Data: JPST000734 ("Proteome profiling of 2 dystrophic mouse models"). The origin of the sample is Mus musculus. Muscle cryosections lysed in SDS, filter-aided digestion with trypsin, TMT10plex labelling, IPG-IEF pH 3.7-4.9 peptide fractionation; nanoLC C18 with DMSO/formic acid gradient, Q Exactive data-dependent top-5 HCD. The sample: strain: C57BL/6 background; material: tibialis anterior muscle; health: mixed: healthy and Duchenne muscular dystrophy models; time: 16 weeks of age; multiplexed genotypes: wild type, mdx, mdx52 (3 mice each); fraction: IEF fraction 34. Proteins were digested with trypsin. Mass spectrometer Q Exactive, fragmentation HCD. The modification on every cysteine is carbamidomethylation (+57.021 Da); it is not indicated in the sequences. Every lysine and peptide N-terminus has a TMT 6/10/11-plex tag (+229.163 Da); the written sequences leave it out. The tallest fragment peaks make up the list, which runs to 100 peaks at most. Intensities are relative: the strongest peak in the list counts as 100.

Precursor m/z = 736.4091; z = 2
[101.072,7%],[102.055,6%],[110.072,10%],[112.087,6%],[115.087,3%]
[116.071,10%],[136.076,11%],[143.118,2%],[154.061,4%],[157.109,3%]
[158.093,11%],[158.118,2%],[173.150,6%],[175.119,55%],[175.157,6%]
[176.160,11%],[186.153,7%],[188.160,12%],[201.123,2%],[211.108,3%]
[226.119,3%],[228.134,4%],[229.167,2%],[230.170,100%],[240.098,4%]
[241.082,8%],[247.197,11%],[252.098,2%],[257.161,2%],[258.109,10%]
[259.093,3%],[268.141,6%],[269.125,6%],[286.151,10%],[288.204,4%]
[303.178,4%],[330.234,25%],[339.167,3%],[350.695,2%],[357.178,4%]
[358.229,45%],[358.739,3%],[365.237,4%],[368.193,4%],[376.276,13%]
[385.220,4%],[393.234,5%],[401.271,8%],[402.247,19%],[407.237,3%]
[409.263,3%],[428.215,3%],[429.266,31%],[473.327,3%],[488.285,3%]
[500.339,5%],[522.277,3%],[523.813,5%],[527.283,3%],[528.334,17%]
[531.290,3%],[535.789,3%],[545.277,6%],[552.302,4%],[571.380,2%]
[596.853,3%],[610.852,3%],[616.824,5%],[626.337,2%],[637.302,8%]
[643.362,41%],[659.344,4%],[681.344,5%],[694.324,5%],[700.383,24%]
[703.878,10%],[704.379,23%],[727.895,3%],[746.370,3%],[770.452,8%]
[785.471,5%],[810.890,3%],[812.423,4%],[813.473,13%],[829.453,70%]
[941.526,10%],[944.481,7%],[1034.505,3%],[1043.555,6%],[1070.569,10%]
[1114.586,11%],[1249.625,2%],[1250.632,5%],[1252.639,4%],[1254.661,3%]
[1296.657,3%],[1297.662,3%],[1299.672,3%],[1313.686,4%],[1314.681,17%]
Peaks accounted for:
y1 175.119
y2 303.178
y3 402.247
y4 531.290
y5 659.344
y7 829.453
y8 944.481
y9 1043.555
y9²⁺ 522.277
y10 1114.586
b1 358.229
b2 429.266
b3 528.334
b4 643.362
b5 700.383
b6 813.473
b7 941.526
b8 1070.569
y1-H2O 157.109
y1-NH3 158.093
y2-NH3 286.151
y3-NH3 385.220
y7-NH3 812.423
b4-NH3 626.337
a1 330.234
a2 401.271
a3 500.339
a6 785.471
p-NH3²⁺ 727.895
VQ internal 228.134
QE-H2O internal 240.098
QE internal 258.109
QEV-H2O internal 339.167
QEV internal 357.178
GLQE internal 428.215
imm(Q) 101.072
imm(E) 102.055
imm(R-NH3) 112.087
whole tag 230.170
Suggested sequence: QAVDGLQEVQR 99%
PTMs: only the fixed ones
Chemical formula: C59[13C]4H107N18[15N]O21
Precursor error: +2.9 ppm
Explained intensity: 65%
Observed mass: 1470.804 Da
Specificity: one end was not made by the enzyme